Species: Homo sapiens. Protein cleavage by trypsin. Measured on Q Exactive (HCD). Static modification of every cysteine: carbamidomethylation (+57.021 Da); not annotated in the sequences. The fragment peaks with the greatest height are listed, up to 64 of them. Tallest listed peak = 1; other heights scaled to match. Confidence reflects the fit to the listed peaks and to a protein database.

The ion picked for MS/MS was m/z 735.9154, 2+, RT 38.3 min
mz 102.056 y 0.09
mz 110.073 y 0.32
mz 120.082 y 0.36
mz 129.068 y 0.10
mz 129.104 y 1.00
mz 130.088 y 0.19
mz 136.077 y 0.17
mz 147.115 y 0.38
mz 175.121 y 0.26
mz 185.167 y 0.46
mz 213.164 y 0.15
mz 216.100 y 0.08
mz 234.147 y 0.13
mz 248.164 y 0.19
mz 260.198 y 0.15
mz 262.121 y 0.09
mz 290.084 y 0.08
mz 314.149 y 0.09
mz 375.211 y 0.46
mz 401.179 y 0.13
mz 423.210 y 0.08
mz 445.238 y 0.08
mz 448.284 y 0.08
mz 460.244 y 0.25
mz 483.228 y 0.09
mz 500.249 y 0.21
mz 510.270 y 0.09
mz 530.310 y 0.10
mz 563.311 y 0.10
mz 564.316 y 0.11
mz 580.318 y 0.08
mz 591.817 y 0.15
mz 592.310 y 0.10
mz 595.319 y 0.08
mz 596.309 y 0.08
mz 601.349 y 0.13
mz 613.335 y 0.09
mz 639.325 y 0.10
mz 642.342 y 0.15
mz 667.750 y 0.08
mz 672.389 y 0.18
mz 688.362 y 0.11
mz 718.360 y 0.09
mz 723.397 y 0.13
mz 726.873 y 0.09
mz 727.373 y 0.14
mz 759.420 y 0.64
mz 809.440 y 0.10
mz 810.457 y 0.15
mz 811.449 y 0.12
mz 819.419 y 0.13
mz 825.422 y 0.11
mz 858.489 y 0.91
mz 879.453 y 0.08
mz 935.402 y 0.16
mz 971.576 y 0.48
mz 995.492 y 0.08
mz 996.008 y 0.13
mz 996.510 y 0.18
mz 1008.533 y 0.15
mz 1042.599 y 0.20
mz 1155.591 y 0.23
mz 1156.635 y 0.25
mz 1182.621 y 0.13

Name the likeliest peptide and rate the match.
VSQNAIVSAAGNIAR (confident)

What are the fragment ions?
| m/z | ion |
|---|---|
| 175.121 | y1 |
| 314.149 | internal QNA |
| 483.228 | b5-NH3 |
| 500.249 | b5 |
| 530.310 | y5 |
| 595.319 | b6-H2O |
| 596.309 | b6-NH3 |
| 601.349 | y6 |
| 613.335 | b6 |
| 672.389 | y7 |
| 759.420 | y8 |
| 858.489 | y9 |
| 971.576 | y10 |
| 1042.599 | y11 |

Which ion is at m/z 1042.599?
Assignment for m/z 1042.599: y11, i.e. the last 11 residues (AIVSAAGNIAR), charge 1+.

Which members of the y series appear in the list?
y1, y5, y6, y7, y8, y9, y10 and y11.

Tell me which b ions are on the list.
b5 and b6.

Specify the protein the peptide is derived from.
Nuclear pore complex protein Nup155 (NUP155, O75694), residues 318 to 332.